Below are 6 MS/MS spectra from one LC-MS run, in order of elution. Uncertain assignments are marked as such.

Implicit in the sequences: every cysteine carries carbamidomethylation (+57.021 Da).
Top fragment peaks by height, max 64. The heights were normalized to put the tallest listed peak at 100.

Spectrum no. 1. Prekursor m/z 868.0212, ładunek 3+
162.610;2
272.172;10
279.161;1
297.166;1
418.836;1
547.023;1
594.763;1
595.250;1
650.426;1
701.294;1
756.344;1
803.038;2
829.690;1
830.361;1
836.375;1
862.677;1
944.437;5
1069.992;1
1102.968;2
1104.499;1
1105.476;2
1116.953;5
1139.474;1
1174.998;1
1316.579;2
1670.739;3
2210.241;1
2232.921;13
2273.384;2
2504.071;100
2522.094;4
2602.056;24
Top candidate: RAS[Phospho]VCAEAYNPDEDEEEREPR
P(correct): 90%
Error: -0.8 ppm
Matched intensity: 33%
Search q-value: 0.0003
Measured neutral mass: 2601.042 Da
Order not fixed by the main ion series: R1-D12, E13-D14, R18-E19, P20-R21
Peak annotations:
272.172,y2
279.161,y4++
297.166,b3-H3PO4
594.763,y9++
756.344,b7-H3PO4
830.361,y13-H2O++
944.437,y7
1104.499,b10-H3PO4
1116.953,b19-H3PO4++
1316.579,b12-H3PO4
2232.921,b19-H3PO4
2602.056,precursor

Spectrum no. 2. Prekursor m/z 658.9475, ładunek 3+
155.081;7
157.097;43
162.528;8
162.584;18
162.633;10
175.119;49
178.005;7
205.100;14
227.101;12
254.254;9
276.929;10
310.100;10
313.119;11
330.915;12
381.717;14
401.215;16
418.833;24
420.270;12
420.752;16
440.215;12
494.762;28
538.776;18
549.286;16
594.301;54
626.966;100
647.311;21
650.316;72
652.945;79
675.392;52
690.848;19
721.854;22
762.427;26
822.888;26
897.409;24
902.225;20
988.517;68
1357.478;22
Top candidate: TMSNEQES[Phospho]PESPFQKR
P(correct): 65%
Also possible: TMS[Phospho]NEQESPESPFQKR [20%]; none of these [15%]
From protein: Reticulon (rtn3, A0A6P6PNP2)
Measured neutral mass: 1973.821 Da
Peak annotations (top candidate):
175.119,y1
205.100,a2
381.717,y6++
494.762,y8++
652.945,precursor-H2O+++
675.392,y5
762.427,y6
822.888,y14-H3PO4++
988.517,y8

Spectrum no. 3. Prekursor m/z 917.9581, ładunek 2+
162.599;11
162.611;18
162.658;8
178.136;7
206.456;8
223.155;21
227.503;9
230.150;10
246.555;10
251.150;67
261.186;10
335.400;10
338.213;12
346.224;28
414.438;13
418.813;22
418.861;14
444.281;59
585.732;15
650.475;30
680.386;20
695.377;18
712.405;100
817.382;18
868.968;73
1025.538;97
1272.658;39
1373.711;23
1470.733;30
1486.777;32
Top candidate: HLLTSQYS[Phospho]LPGNPVTK
P(correct): 55%
Also possible: HLLTS[Phospho]QYSLPGNPVTK [25%]; HLLT[Phospho]SQYSLPGNPVTK [5%]
Measured neutral mass: 1833.902 Da
Peak annotations (top candidate):
223.155,a2
230.150,y2-H2O
251.150,b2
346.224,b3-H2O
444.281,y4
680.386,b6
695.377,y7-NH3
712.405,y7
868.968,precursor-H3PO4++
1025.538,b9-H3PO4
1272.658,y12-H3PO4
1373.711,y13-H3PO4
1486.777,y14-H3PO4

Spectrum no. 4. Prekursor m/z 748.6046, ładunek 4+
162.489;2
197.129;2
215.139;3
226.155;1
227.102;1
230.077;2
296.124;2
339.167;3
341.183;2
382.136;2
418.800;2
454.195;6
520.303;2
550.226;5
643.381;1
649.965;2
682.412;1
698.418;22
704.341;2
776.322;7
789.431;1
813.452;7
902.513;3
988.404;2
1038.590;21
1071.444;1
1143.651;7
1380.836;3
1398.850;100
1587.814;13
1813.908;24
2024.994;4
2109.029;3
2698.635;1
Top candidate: ELNDISLT[Phospho]PDPEPAHEDPKDPIAIER
P(correct): 50%
Also possible: ELNDIS[Phospho]LTPDPEPAHEDPKDPIAIER [10%]; none of these [40%]
Measured neutral mass: 2990.389 Da
Peak annotations (top candidate):
215.139,a2
339.167,b3-H2O
341.183,DPK internal
382.136,SLT[Phospho] internal
454.195,b4-H2O
550.226,PAHED internal
698.418,y6
813.452,y7
1038.590,y9
1587.814,y14
1813.908,y16
2109.029,y19-H3PO4

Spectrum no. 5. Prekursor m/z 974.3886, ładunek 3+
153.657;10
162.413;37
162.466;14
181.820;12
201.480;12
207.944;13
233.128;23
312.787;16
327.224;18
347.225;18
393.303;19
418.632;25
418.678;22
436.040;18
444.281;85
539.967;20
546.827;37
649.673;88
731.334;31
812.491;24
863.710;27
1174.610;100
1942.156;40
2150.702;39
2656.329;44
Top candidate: KQGSIDS[Phospho]DM[Oxidation]EDS[Phospho]DYPYNENIPSIK
P(correct): 15%
Also possible: KQGS[Phospho]IDS[Phospho]DM[Oxidation]EDSDYPYNENIPSIK [15%]; KQGS[Phospho]IDSDM[Oxidation]EDS[Phospho]DYPYNENIPSIK [15%]; KQGS[Phospho]IDSDM[Oxidation]EDSDY[Phospho]PYNENIPSIK [5%]; none of these [50%]
Measured neutral mass: 2920.144 Da
Peak annotations (top candidate):
347.225,y3
444.281,y4
731.334,PYNENI internal
1174.610,y10

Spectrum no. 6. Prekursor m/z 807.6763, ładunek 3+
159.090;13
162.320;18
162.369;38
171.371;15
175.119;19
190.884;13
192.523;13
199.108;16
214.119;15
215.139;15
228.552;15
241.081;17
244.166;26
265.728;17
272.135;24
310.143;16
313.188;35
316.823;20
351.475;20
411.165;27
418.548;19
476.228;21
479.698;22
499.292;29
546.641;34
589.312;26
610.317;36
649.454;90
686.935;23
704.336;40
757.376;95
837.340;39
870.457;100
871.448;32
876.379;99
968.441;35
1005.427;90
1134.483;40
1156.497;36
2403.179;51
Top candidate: DRFGLDGDEESTMLEESVS[Phospho]PK
P(correct): 99%
Error: -0.8 ppm
Matched intensity: 54%
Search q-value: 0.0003
Measured neutral mass: 2420.007 Da
Order not fixed by the main ion series: D1-R2, F3-G4, G7-D8, S11-M13, L14-V18, P20-K21
Peak annotations:
244.166,y2
272.135,b2
313.188,y3-H3PO4
411.165,y3
476.228,b4
499.292,y5-H3PO4
589.312,b5
704.336,b6
757.376,y7-H3PO4
837.340,y7-H2O
870.457,y8-H3PO4
876.379,b8
968.441,y8
1005.427,b9
1134.483,b10

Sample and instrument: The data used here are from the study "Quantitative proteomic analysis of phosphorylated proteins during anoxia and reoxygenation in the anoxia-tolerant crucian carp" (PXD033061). Sample: Carassius carassius. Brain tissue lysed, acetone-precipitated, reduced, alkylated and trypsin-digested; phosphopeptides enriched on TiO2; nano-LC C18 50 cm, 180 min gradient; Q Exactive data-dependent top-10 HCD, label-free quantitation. Sample conditions: material: brain; extract: phosphopeptides (TiO2 enrichment). Enzyme used for proteolysis: trypsin. Instrument = Q Exactive.